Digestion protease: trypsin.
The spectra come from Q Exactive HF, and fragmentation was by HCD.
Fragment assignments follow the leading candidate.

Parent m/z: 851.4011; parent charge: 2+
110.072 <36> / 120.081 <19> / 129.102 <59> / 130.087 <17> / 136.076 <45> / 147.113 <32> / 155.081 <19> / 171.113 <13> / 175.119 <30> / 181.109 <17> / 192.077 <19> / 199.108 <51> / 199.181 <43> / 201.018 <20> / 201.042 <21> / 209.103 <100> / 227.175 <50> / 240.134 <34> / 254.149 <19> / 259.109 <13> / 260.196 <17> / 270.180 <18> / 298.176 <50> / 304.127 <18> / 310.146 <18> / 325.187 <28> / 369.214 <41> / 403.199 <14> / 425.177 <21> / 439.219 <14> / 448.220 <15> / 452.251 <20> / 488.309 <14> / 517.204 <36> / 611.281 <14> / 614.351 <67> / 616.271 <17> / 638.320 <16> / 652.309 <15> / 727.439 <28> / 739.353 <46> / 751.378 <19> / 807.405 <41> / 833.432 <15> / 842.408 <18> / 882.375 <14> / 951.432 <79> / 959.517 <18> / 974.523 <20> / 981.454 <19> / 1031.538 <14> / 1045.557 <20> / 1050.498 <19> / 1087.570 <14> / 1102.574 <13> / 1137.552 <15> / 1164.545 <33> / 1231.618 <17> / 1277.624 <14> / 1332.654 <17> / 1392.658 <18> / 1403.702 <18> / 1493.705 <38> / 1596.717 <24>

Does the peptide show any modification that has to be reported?
The answer is no.

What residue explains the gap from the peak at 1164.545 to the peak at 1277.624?
Observed 113.079, residue mass 113.084, matched to leucine or isoleucine (L/I).

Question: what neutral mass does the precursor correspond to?
1700.788 Da, calculated as (m/z − 1.00728) × 2.

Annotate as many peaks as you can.
110.072 is immonium H, 136.076 is immonium Y, 175.119 is y1, 181.109 is a2, 209.103 is b2, 310.146 is b3, 425.177 is b4, 517.204 is DWSQ internal, 652.309 is b6, 739.353 is y5, 751.378 is b7, 842.408 is parent-H2O^2, 951.432 is y7, 1050.498 is y8, 1164.545 is y9, 1277.624 is y10, 1392.658 is y11, 1493.705 is y12

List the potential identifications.
  AHTDINVPDWSQYR (99%)